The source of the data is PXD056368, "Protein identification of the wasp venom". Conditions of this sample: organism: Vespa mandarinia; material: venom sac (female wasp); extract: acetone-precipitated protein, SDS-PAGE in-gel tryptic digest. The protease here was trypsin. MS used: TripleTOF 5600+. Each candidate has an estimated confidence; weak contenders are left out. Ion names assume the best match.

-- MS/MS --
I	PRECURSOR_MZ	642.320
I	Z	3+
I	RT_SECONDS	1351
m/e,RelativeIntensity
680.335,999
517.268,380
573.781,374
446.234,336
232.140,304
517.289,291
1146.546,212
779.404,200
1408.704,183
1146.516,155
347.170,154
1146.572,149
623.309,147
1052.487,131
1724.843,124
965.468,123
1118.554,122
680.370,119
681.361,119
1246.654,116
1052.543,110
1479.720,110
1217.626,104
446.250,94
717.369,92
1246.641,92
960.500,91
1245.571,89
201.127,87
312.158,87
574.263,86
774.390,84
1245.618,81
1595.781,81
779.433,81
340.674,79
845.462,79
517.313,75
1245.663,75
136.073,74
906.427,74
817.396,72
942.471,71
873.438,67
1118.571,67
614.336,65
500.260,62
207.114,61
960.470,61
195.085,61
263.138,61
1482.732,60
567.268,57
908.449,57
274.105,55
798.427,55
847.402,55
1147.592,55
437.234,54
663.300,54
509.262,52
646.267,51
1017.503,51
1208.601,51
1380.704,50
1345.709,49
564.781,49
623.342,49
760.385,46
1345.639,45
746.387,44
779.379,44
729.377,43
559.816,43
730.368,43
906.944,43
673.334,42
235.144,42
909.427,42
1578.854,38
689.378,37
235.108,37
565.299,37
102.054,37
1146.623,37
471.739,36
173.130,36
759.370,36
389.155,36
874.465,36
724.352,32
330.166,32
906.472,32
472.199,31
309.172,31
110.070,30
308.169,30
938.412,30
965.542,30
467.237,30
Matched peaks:
ion	m/z
y2 +GR	232.140
y3 +D	347.170
y4 +V	446.234
y5 +A	517.268
y6 +Y	680.335
y6^2	340.674
y7 +V	779.404
y8 +E	908.449
y9 +G	965.468
y10 +S	1052.487
y12 +GV	1208.601
y13 +H	1345.639
y13^2	673.334
y14 +H	1482.732
y15 +L	1595.781
y16 +E	1724.843
y17^2 +S	906.427
b2 +LS	201.127
b3 +E	330.166
b6 +LHH	717.369
b7 +G	774.390
b8^2 +V	437.234
b9 +S	960.500
b10 +G	1017.503
b10^2	509.262
b11 +E	1146.546
b11^2	573.781
b12 +V	1245.618
b12^2	623.309
b13 +Y	1408.704
b14 +A	1479.720
b16^2 +VD	847.402
y6-17	663.300
b3-18	312.158
b9-18	942.471
b9-18^2	471.739
b10-18^2	500.260
b11-18^2	564.781
a2	173.130
a11	1118.554
a12	1217.626
internal-YA-28	207.114
internal-YA	235.108
internal-VY-28	235.144
internal-VY	263.138
internal-SGE	274.105
imm E	102.054
imm H	110.070
Peptide matches: {"LSELHHGVSGEVYAVDGR": "very strong, 99%"}
Modified residues: none; Elemental formula: C83H129N25O28; Calculated mass: 1923.9439 Da; Bond coverage: 16 of 17; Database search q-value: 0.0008; Neutral mass: 1923.938 Da